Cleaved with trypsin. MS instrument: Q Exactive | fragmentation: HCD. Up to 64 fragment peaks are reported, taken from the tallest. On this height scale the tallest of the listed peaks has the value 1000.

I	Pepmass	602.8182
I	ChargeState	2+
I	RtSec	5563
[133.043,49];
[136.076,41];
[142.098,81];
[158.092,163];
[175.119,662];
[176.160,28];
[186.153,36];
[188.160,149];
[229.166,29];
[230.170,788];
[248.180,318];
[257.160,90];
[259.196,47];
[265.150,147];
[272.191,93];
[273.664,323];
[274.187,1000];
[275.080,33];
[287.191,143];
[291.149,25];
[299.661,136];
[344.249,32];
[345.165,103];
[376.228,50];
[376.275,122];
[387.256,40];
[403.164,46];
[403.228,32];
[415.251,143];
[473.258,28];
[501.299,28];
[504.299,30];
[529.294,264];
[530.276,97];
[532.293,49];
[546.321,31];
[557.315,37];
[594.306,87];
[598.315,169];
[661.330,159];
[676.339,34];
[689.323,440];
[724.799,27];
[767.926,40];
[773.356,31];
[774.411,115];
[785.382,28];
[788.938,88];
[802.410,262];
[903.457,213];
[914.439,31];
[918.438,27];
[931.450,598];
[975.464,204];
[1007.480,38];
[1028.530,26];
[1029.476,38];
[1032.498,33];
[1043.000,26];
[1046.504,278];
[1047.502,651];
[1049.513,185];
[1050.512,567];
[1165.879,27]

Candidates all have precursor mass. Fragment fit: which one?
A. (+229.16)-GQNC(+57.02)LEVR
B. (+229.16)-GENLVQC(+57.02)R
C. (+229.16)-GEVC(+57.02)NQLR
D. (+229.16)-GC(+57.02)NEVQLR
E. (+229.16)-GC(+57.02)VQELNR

A, namely (+229.16)-GQNC(+57.02)LEVR. Ion types: b and y; matched: 11 for A, 4 for B, 3 for C, 3 for D and 3 for E.

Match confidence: almost certain
Explained peaks:
274.187  y2
230.170  intact tag
175.119  y1
931.450  b6
689.323  b4
529.294  b3
802.410  b5
903.457  a6
158.092  y1-17
661.330  a4
287.191  b1
415.251  b2
774.411  a5
257.160  y2-17
594.306  prec-17(2+)
133.043  immonium C(cam)
259.196  a1
403.164  internal C(+57.02)LE
387.256  a2
676.339  y5
275.080  internal NC(+57.02)
403.228  y3
773.356  y6-17
501.299  a3
785.382  b5-17
918.438  y7